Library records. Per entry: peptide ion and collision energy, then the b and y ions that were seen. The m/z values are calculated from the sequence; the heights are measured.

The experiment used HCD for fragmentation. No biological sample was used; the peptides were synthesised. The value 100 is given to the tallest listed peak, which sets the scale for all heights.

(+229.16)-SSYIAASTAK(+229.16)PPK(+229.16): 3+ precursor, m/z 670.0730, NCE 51
317.202(49) b1
376.276(88) y1
404.234(74) b2
464.323(1) y4^2+
473.328(83) y2
567.298(100) b3
570.381(48) y3
680.382(61) b4
751.419(46) b5
822.456(21) b6
909.488(10) b7
1010.536(2) b8

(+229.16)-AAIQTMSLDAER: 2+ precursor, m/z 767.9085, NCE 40
175.119(100) y1
301.207(59) b1
304.162(4) y2
372.244(62) b2
375.199(83) y3
485.328(30) b3
490.226(7) y4
613.387(29) b4
690.342(11) y6
714.435(24) b5
821.382(5) y7
845.475(7) b6
922.430(6) y8
932.507(9) b7
1050.488(6) y9
1160.618(4) b9
1360.698(5) b11

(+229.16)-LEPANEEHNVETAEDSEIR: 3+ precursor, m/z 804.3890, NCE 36
175.119(28) y1
288.203(46) y2
343.254(15) b1
472.297(68) b2
504.278(57) y4
575.291(73) b8^2+
619.305(15) y5
632.312(90) b9^2+
640.387(25) b4
681.846(26) b10^2+
746.367(15) b11^2+
748.347(11) y6
754.430(36) b5
819.384(24) y7
883.472(44) b6
920.432(45) y8
1012.515(100) b7
1049.475(61) y9
1148.543(48) y10
1149.574(28) b8
1262.586(52) y11
1399.645(9) y12